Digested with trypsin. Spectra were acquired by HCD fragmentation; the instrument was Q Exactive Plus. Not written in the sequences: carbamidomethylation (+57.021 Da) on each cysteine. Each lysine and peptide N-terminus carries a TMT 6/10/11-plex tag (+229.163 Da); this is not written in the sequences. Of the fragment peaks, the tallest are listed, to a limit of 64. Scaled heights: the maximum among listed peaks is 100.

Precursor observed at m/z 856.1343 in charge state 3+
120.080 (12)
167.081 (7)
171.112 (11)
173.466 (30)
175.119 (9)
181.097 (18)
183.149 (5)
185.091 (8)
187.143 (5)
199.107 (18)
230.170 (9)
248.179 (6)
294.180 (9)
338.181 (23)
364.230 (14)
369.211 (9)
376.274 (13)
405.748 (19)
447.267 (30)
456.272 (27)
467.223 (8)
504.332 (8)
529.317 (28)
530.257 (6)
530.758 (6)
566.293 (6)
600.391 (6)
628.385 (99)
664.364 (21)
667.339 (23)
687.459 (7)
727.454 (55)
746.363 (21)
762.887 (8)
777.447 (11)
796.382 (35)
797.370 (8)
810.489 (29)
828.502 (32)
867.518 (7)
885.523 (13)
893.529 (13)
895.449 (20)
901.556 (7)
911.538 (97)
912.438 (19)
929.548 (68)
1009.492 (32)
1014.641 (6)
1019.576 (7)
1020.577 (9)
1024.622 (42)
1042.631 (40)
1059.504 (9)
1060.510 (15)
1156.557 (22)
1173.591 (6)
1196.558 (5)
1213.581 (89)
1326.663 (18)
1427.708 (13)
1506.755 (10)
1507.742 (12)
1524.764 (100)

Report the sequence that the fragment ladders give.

The neutral mass is 2565.381 Da for the 3+ precursor at m/z 856.1343.

Take water plus a proton (19.018) as the start and read the y series from the C-terminus:
y1 175.119: +156.101 = R
y2 338.181: +163.062 = Y
y3 467.223: +129.042 = E
y4 566.293: +99.070 = V
y5 667.339: +101.046 = T
y6 796.382: +129.043 = E
y7 895.449: +99.067 = V
y8 1009.492: +114.043 = N
y9 1156.557: +147.065 = F
y10 1213.581: +57.024 = G
y11 1326.663: +113.082 = L/I
y12 1427.708: +101.045 = T
y13 1524.764: +97.056 = P
MH+ minus the last y ion: 1041.62 = an open gap

b series | from N-terminus | start H+ (1.007):
b? 529.317: +528.310 = a mass that would fit L/I + W, after taking off the terminal +229.16
b? 628.385: +99.068 = V
b? 727.454: +99.069 = V
b? 828.502: +101.048 = T
b? 929.548: +101.046 = T
b? 1042.631: +113.083 = L/I

From these steps alone: {528.310}VVTTLPTLGFNVETVEYR. Each L may be isoleucine.

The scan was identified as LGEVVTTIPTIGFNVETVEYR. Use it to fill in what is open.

- (tmt)-LGE: calculated 528.311, observed 528.310
Whole peptide: calculated 2565.389 Da, measured 2565.381.

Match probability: 99%
Ions assigned: 120.080 [imm(F)], 171.112 [internal IG], 175.119 [y1+], 181.097 [internal PT-H2O], 199.107 [internal PT], 230.170 [tag ion], 338.181 [y2+], 369.211 [internal PTIG], 467.223 [y3+], 529.317 [b3+], 566.293 [y4+], 600.391 [a4+], 628.385 [b4+], 667.339 [y5+], 727.454 [b5+], 762.887 [y13++], 796.382 [y6+], 810.489 [b6-H2O+], 828.502 [b6+], 895.449 [y7+], 901.556 [a7+], 911.538 [b7-H2O+], 929.548 [b7+], 1009.492 [y8+], 1014.641 [a8+], 1024.622 [b8-H2O+], 1042.631 [b8+], 1156.557 [y9+], 1196.558 [y10-NH3+], 1213.581 [y10+], 1326.663 [y11+], 1427.708 [y12+], 1506.755 [y13-H2O+], 1507.742 [y13-NH3+], 1524.764 [y13+]